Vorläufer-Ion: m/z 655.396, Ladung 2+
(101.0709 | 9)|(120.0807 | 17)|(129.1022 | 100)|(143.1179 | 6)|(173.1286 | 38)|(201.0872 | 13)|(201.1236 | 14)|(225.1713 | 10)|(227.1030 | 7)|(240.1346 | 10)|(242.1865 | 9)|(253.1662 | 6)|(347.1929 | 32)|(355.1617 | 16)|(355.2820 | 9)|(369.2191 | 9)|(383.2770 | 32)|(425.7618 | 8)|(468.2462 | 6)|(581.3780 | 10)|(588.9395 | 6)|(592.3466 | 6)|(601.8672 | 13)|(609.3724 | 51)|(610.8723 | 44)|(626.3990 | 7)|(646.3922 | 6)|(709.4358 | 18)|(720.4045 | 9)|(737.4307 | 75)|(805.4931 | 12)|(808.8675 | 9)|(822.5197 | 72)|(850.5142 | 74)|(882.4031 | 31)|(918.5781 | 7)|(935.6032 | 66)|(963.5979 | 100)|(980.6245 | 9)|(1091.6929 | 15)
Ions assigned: y3 = 347.1929 | b3 = 383.2770 | b5 = 609.3724 | b6 = 737.4307 | b6^2 = 369.2191 | b7 = 850.5142 | b7^2 = 425.7618 | b8 = 963.5979 | b9 = 1091.6929 | b10^2 = 610.8723 | y2-18 = 201.0872 | b2-17 = 253.1662 | b5-17 = 592.3466 | b6-17 = 720.4045 | b10-18^2 = 601.8672 | a3 = 355.2820 | a5 = 581.3780 | a6 = 709.4358 | a7 = 822.5197 | a8 = 935.6032 | precursor-18^2 = 646.3922 | int(PE) = 227.1030 | int(IK) = 242.1865 | int(PEQ) = 355.1617 | int(LPEQ) = 468.2462 | Imm-Q = 101.0709
Potential peptides:
  RLLPEQLIKEA (confidence 99%)
Elemental formula: C59H104N16O17
Bond coverage: 7 of 10
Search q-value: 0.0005
Protein: Nuclear pore complex protein Nup205 (NUP205, Q92621)
Location: 84-94
Protein's organism: Homo sapiens
Order not shown by the fragments: R1-L3, P4-E5

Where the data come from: Origin (species): Homo sapiens. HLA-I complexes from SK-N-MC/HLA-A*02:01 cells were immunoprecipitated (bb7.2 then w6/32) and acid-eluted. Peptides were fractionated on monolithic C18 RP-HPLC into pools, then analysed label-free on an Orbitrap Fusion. The sample: run type: fraction series; strain: SK-N-MC expressing HLA-A*02:01; material: cells; health: Ewing sarcoma; treatment: interferon gamma; dose: 100 IU/mL; time: 24 h; extract: HLA class I peptides (bb7.2 immunoprecipitation); fraction: 3. Measurement was carried out with no protease digestion. The measurements used Orbitrap Fusion as the mass spectrometer and HCD for fragmentation.